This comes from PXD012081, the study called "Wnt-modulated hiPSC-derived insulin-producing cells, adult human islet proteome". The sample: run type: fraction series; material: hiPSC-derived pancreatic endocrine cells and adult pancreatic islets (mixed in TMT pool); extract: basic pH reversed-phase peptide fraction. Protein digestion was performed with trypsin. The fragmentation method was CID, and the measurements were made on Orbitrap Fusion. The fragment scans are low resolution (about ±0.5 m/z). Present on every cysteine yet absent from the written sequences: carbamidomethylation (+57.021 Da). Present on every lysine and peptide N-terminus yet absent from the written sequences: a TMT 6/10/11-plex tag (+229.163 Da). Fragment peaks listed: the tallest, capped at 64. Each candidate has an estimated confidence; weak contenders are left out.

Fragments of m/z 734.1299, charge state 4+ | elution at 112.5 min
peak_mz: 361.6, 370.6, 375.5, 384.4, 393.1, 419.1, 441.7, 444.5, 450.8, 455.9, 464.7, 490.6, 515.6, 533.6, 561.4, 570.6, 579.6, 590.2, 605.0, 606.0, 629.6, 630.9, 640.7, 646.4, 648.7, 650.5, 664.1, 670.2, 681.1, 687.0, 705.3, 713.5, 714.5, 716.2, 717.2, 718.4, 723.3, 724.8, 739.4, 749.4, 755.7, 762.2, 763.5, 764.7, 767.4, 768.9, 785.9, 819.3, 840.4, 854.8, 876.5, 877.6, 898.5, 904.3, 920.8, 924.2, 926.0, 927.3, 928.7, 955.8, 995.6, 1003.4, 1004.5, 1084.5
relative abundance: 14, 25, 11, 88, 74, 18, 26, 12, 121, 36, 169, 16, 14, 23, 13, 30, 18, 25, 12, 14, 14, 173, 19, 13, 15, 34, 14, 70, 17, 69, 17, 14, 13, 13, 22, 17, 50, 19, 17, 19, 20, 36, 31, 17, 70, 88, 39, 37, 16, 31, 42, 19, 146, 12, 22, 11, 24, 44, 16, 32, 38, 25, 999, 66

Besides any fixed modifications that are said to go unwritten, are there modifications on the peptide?
No reportable modification.

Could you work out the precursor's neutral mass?
(m/z − 1.00728) × 4 = 2932.490 Da.

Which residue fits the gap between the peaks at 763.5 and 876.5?
Spacing 113.0 -> leucine or isoleucine (L/I), residue mass 113.1.

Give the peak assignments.
y(6) at 763.5 | y(7) at 876.5 | y(13)(2+) at 898.5 | y(15)(2+) at 1004.5 | y(17)(3+) at 768.9 | b(5) at 767.4 | b(5)(2+) at 384.4 | y(7) iso1 at 877.6

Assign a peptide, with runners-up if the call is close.
TIADHCPDSACKQDLLAYLQR
ID confidence: almost certain

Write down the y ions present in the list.
y6, y7, y13, y15 and y17.

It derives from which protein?
Catenin alpha-1 (CTNNA1, P35221), residues 762 to 782.